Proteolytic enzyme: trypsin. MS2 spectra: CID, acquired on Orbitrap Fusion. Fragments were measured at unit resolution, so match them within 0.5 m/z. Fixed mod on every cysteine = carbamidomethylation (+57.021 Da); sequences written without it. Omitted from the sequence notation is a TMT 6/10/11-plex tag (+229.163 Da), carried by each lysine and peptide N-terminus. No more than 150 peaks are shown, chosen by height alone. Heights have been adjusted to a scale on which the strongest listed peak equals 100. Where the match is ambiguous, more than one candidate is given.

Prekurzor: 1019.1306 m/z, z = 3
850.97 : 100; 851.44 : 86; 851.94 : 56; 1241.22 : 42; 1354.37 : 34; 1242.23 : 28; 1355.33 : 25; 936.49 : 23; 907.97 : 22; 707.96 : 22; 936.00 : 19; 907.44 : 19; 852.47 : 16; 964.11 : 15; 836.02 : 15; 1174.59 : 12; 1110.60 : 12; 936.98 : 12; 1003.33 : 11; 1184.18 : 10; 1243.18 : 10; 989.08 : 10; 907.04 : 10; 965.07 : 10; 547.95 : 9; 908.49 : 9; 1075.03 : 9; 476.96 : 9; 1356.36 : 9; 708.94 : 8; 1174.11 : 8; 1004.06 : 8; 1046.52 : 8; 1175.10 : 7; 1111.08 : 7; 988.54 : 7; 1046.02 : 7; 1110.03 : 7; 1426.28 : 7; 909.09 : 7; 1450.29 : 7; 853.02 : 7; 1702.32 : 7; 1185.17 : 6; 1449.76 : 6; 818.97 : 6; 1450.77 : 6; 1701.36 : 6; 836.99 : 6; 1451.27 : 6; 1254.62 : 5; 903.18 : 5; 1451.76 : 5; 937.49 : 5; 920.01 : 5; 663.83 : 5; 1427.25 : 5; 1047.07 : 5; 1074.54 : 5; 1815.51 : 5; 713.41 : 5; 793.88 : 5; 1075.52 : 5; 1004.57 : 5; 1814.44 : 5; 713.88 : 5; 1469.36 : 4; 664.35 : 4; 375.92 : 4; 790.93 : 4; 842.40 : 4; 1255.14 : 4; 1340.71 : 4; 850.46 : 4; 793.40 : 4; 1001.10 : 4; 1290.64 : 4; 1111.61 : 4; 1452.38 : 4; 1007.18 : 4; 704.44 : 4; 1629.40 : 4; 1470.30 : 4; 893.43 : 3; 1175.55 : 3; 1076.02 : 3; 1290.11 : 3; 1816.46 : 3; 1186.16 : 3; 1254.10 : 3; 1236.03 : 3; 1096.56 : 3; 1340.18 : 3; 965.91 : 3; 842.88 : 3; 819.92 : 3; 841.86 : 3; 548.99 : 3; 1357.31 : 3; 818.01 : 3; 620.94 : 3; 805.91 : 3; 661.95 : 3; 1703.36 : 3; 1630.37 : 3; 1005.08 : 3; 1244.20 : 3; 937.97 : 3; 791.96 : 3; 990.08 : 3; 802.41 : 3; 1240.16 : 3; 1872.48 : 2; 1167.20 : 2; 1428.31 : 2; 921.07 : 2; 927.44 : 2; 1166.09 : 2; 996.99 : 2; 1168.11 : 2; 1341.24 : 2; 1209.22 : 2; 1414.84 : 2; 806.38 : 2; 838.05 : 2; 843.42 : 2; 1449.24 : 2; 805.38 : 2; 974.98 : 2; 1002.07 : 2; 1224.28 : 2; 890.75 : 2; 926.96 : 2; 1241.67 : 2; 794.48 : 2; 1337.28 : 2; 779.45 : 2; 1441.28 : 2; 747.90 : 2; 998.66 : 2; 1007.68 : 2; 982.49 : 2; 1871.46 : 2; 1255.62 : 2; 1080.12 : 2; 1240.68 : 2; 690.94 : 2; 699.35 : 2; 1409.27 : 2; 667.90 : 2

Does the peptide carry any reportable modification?
Nope.

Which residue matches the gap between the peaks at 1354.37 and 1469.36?
The separation is 114.99, consistent with aspartate (D) at residue mass 115.03.

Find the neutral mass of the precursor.
3054.370 Da, from (m/z − 1.00728) × 3.

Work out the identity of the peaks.
375.92 = y1 | 476.96 = y2 | 547.95 = y3 | 707.96 = y4 | 836.02 = y5 | 907.04 = y6 | 964.11 = y7 | 1184.18 = y9 | 1241.22 = y10 | 1354.37 = y11 | 1469.36 = y12 | 1629.40 = y13 | 661.95 = b3 | 790.93 = b4 | 920.01 = b5 | 1080.12 = b6 | 1426.28 = b9 | 1701.36 = b11 | 850.97 = b11^2+ | 1814.44 = b12 | 907.97 = b12^2+ | 1871.46 = b13 | 936.49 = b13^2+ | 1075.03 = b16^2+ | 1110.60 = b17^2+ | 1174.59 = b18^2+ | 548.99 = y3 13C | 708.94 = y4 13C | 791.96 = b4 13C | 836.99 = y5 13C | 921.07 = b5 13C | 965.07 = y7 13C | 1185.17 = y9 13C | 1355.33 = y11 13C | 1427.25 = b9 13C | 1470.30 = y12 13C | 1630.37 = y13 13C | 1702.32 = b11 13C | 1815.51 = b12 13C | 1872.48 = b13 13C

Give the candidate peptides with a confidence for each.
FREEECSCVCDIGYGGAQCATK [high]